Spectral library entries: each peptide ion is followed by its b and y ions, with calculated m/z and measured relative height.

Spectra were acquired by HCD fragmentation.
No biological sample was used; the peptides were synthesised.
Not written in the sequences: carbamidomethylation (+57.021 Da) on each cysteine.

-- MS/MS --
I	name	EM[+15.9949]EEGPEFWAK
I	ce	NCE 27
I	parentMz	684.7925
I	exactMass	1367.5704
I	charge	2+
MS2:
147.113|172 (y1)
218.150|321 (y2)
277.085|212 (b2)
389.200|28 (y6^2)
404.229|335 (y3)
406.128|78 (b3)
417.711|26 (y7^2)
535.170|35 (b4)
546.753|19 (y9^2)
551.298|241 (y4)
592.192|11 (b5)
620.271|56 (y10^2)
680.340|33 (y5)
777.393|411 (y6)
818.287|13 (b7)
834.414|999 (y7)
963.457|307 (y8)
965.356|15 (b8)
1092.500|410 (y9)
1151.435|11 (b9)
1222.472|10 (b10)

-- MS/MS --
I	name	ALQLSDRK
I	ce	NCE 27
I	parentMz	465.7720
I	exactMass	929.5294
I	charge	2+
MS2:
147.113|999 (y1)
185.128|318 (b2)
303.214|257 (y2)
313.187|251 (b3)
373.711|303 (y6^2)
430.253|285 (y7^2)
505.273|492 (y4)
618.357|690 (y5)
746.416|608 (y6)

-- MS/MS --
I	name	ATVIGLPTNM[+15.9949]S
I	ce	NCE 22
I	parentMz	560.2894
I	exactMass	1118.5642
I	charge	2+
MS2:
173.092|26 (b2)
253.085|24 (y2)
272.160|84 (b3)
367.128|25 (y3)
385.245|38 (b4)
442.266|114 (b5)
555.350|168 (b6)
565.229|999 (y5)
678.313|38 (y6)
735.334|62 (y7)
848.418|52 (y8)

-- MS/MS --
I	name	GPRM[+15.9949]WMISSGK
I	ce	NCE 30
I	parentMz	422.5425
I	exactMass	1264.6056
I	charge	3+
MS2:
147.113|271 (y1)
155.081|197 (b2)
204.134|378 (y2)
246.145|22 (y5^2)
291.166|453 (y3)
311.183|107 (b3)
322.652|40 (b5^2)
378.198|999 (y4)
388.173|99 (b6^2)
458.218|78 (b4)
491.282|701 (y5)
556.273|34 (y9^2)
622.323|81 (y6)
644.297|128 (b5)
775.338|219 (b6)

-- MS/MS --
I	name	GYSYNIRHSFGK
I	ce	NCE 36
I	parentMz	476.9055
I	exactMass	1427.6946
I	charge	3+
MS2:
147.113|277 (y1)
204.134|703 (y2)
221.092|252 (b2)
308.124|42 (b3)
351.203|334 (y3)
366.201|42 (y6^2)
422.743|65 (y7^2)
438.235|232 (y4)
479.764|282 (y8^2)
561.296|320 (y9^2)
575.294|163 (y5)
604.812|999 (y10^2)
731.395|278 (y6)
844.479|192 (y7)
958.522|496 (y8)
1121.585|23 (y9)

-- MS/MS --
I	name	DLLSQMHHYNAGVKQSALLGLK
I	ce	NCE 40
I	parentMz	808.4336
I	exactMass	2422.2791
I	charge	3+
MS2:
147.113|619 (y1)
229.118|999 (b2)
260.197|196 (y2)
317.218|515 (y3)
342.202|194 (b3)
429.234|102 (b4)
430.302|259 (y4)
543.386|108 (y5)
557.293|40 (b5)
563.261|47 (b9^2)
614.424|68 (y6)
620.282|59 (b10^2)
684.312|79 (b12^2)
688.333|58 (b6)
701.456|199 (y7)
799.954|46 (y15^2)
825.392|74 (b7)
829.514|131 (y8)
868.484|55 (y16^2)
957.609|99 (y9)
1125.515|87 (b9)
1239.557|46 (b10)

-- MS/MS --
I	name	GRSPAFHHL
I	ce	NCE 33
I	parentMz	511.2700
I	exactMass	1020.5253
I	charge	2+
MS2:
214.130|61 (b2)
269.161|569 (y2)
301.162|65 (b3)
361.193|20 (y6^2)
377.193|78 (b7^2)
406.220|45 (y3)
445.723|85 (b8^2)
469.252|60 (b5)
616.320|343 (b6)
624.325|17 (y5)
721.378|18 (y6)
753.379|999 (b7)
808.410|21 (y7)

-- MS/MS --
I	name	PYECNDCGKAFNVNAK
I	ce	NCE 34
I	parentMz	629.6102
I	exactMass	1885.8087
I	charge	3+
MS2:
147.113|913 (y1)
216.134|45 (y4^2)
218.150|849 (y2)
261.123|876 (b2)
332.193|999 (y3)
390.166|442 (b3)
431.261|335 (y4)
474.767|59 (y9^2)
545.304|465 (y5)
550.197|81 (b4)
554.782|212 (y10^2)
598.229|64 (b10^2)
612.296|187 (y11^2)
664.240|88 (b5)
669.317|198 (y12^2)
671.763|59 (b11^2)
692.373|679 (y6)
728.785|58 (b12^2)
749.332|429 (y13^2)
763.410|972 (y7)
778.319|86 (b13^2)
779.266|280 (b6)
813.854|455 (y14^2)
891.505|121 (y8)
895.385|380 (y15^2)
948.526|290 (y9)
1108.557|173 (y10)
1124.414|41 (b9)
1223.584|101 (y11)
1337.627|66 (y12)
1497.657|41 (y13)

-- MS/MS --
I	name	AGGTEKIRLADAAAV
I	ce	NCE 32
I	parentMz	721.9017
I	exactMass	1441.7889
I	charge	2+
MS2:
118.086|145 (y1)
129.066|68 (b2)
186.087|72 (b3)
189.123|366 (y2)
260.160|36 (y3)
287.135|106 (b4)
331.198|15 (y4)
407.233|41 (b8^2)
416.178|78 (b5)
446.225|12 (y5)
463.775|31 (b9^2)
499.293|105 (b10^2)
544.273|53 (b6)
556.807|692 (b11^2)
578.838|103 (y11^2)
592.325|669 (b12^2)
627.844|999 (b13^2)
629.362|26 (y12^2)
630.346|10 (y7)
657.357|61 (b7)
657.872|30 (y13^2)
663.362|585 (b14^2)
686.383|54 (y14^2)
786.447|125 (y8)
813.458|57 (b8)
899.531|148 (y9)
926.542|40 (b9)
997.579|86 (b10)
1027.626|102 (y10)
1112.606|161 (b11)
1156.668|73 (y11)
1183.643|141 (b12)
1254.680|225 (b13)
1314.738|11 (y13)
1325.717|70 (b14)

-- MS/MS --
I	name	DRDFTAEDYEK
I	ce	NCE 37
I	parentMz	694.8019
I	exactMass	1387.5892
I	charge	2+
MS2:
147.113|307 (y1)
272.135|62 (b2)
276.155|122 (y2)
318.143|7 (b5^2)
353.661|6 (b6^2)
387.162|92 (b3)
418.183|13 (b7^2)
439.219|131 (y3)
475.696|10 (b8^2)
534.231|44 (b4)
554.246|49 (y4)
635.278|93 (b5)
637.288|30 (y10^2)
683.288|14 (y5)
706.315|160 (b6)
754.325|20 (y6)
835.358|284 (b7)
855.373|20 (y7)
950.385|999 (b8)
1002.441|10 (y8)
1113.448|85 (b9)
1117.468|12 (y9)
1242.491|66 (b10)

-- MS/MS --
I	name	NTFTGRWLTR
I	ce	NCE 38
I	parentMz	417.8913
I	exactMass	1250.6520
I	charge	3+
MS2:
175.119|784 (y1)
216.098|80 (b2)
276.167|204 (y2)
366.219|30 (y5^2)
389.251|225 (y3)
394.730|322 (y6^2)
445.254|999 (y7^2)
518.788|436 (y8^2)
569.312|127 (y9^2)
575.330|378 (y4)

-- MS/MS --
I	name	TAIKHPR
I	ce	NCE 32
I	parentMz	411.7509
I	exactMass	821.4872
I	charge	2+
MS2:
173.092|410 (b2)
175.119|200 (y1)
269.166|129 (y4^2)
272.172|489 (y2)
286.176|33 (b3)
325.708|231 (y5^2)
361.227|242 (y6^2)
409.231|843 (y3)
537.326|999 (y4)
551.330|6 (b5)
650.410|628 (y5)
721.447|82 (y6)

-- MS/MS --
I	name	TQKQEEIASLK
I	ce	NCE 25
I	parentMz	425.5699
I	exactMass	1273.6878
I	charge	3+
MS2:
147.113|272 (y1)
209.637|46 (y4^2)
230.114|213 (b2)
260.197|114 (y2)
266.179|90 (y5^2)
308.158|76 (b5^2)
347.229|229 (y3)
358.208|47 (b3)
372.680|179 (b6^2)
418.266|832 (y4)
486.267|102 (b4)
523.298|999 (y9^2)
531.350|513 (y5)
587.327|186 (y10^2)
615.310|72 (b5)
660.393|226 (y6)
744.352|287 (b6)
789.435|79 (y7)
917.494|75 (y8)